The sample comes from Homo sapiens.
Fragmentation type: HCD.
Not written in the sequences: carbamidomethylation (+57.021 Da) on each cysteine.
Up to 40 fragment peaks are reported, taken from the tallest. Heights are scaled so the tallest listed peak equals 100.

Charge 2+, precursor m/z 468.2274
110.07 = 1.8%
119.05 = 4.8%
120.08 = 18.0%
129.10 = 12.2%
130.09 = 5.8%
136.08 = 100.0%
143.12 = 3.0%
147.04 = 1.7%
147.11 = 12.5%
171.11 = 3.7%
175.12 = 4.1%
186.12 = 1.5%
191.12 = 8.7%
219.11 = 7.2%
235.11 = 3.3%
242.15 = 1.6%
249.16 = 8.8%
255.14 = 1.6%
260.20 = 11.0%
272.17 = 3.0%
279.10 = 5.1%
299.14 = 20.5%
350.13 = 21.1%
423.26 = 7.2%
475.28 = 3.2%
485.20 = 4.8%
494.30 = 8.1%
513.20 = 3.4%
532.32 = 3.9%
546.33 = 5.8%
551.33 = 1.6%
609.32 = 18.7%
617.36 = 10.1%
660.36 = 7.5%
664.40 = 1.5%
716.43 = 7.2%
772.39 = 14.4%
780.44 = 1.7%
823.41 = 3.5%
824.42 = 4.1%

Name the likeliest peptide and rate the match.
YYDAYLK (99%)

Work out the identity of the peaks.
129.10 is y1-H2O | 130.09 is y1-NH3 | 136.08 is imm Y | 147.11 is y1 | 235.11 is internal AY | 260.20 is y2 | 279.10 is internal YD | 299.14 is a2 | 350.13 is internal YDA | 423.26 is y3 | 485.20 is a4 | 494.30 is y4 | 513.20 is b4 | 609.32 is y5 | 772.39 is y6

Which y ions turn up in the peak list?
y1, y2, y3, y4, y5 and y6.

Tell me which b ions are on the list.
b4.

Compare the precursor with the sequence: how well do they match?
Taking 468.2291 as the calculated m/z, the error equals -3.6 ppm.

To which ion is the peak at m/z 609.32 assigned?
The peak at m/z 609.32 is y5: the last 5 residues (DAYLK), charge 1+.